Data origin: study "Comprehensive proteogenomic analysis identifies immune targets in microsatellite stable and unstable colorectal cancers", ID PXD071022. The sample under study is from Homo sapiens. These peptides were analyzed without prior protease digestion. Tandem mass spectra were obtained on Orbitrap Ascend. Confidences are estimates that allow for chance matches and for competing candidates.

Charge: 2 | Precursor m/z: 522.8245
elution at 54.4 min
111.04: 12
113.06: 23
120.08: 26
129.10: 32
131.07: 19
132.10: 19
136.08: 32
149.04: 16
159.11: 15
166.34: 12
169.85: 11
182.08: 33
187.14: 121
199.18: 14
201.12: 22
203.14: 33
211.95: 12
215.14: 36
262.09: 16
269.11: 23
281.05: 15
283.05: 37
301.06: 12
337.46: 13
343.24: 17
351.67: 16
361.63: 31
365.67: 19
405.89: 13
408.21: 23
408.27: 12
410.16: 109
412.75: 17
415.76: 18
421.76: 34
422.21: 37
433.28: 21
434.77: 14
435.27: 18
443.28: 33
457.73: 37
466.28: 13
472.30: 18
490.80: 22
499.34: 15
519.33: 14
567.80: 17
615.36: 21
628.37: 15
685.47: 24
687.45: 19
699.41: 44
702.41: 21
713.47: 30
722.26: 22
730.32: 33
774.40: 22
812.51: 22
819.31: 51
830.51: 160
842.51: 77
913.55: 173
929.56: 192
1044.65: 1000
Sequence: TLKRTIEAL (confidence 99%)
Elemental formula: C46H85N13O14; Calculated mass: 1043.6339 Da; Protein match: Small ribosomal subunit protein bS6m (MRPS6, P82932); Species: Homo sapiens
Fragment annotation: 132.10 y1; 187.14 a2; 203.14 y2; 215.14 b2; 343.24 b3; 412.75 b7-H2O^2+; 415.76 y7^2+; 421.76 b7^2+; 472.30 y8^2+; 499.34 b4; 685.47 a6; 702.41 y6; 713.47 b6; 812.51 y7-H2O; 830.51 y7; 842.51 b7; 913.55 b8; 1044.65 parent